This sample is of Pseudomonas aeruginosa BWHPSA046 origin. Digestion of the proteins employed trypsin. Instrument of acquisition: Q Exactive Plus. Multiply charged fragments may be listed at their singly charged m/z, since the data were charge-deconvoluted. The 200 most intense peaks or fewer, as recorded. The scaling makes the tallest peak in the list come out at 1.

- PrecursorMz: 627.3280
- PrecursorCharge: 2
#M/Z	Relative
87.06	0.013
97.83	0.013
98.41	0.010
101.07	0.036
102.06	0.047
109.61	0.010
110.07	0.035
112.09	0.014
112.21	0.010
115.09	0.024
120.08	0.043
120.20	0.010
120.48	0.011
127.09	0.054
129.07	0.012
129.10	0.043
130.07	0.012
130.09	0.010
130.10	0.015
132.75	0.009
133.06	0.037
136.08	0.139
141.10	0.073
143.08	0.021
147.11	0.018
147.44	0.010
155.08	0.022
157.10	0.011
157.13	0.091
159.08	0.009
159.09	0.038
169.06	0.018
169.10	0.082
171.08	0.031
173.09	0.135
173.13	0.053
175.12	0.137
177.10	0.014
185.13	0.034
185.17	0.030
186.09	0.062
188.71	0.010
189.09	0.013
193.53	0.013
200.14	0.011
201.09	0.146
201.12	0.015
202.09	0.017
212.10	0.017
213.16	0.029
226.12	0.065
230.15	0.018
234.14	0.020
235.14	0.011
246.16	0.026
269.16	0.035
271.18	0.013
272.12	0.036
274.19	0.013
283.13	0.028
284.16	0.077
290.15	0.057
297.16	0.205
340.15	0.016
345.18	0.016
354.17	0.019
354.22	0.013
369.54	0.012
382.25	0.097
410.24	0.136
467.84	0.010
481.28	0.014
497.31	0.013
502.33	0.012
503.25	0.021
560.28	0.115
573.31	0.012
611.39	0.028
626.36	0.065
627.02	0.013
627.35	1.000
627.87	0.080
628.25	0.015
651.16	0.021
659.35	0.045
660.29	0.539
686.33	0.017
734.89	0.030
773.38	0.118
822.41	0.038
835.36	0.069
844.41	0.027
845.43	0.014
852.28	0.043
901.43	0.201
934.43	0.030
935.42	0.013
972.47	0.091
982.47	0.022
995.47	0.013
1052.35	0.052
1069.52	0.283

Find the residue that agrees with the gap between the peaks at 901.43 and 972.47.
Spacing 71.04 -> alanine (A), residue mass 71.04.

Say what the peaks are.
175.12 y1 +R; 290.15 y2 +D; 660.29 y6; 773.38 y7 +L; 844.41 y8 +A; 901.43 y9 +G; 972.47 y10 +A; 1069.52 y11 +P; 185.13 b2 +AI; 410.24 b5 +PAG; 481.28 b6 +A; 157.13 a2; 382.25 a5; 226.12 int(PAG); 297.16 int(PAGA); 112.09 R-NH3 immonium

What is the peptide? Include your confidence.
#1 AIPAGALPASDDR 0.99

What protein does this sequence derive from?
Uncharacterized protein PA0049 (PA0049, Q9I783), residues 138 to 150.

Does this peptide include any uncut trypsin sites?
No site was missed.

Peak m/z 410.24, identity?
m/z 410.24, ion b5, the first 5 residues (AIPAG), charge 1+.

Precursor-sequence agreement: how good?
The error is +0.2 ppm relative to the theoretical m/z of 627.3279.